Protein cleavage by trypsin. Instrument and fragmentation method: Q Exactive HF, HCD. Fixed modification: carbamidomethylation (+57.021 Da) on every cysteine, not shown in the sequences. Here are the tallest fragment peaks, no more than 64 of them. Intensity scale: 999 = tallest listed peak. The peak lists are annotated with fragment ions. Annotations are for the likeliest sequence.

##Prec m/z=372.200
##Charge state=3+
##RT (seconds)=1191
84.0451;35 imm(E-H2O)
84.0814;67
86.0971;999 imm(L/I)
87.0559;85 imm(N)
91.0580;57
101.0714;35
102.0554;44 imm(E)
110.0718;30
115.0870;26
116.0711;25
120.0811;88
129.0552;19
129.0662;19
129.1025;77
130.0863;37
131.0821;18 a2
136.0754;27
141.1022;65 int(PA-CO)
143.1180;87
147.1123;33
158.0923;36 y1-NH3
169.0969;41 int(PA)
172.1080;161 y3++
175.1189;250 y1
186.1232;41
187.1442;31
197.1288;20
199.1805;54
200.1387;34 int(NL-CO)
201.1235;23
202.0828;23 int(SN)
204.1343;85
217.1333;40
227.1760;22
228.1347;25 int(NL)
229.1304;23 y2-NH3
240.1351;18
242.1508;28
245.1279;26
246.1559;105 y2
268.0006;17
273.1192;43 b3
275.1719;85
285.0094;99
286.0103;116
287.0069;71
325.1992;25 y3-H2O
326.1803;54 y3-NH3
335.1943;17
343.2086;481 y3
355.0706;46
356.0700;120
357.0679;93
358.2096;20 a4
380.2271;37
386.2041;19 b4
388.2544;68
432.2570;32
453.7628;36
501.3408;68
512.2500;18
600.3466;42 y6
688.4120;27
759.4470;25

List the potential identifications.
ASNLESGIPAR - near certain, 99%

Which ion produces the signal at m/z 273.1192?
Ion b3 is the peak at m/z 273.1192: the first 3 residues (ASN), charge 1+.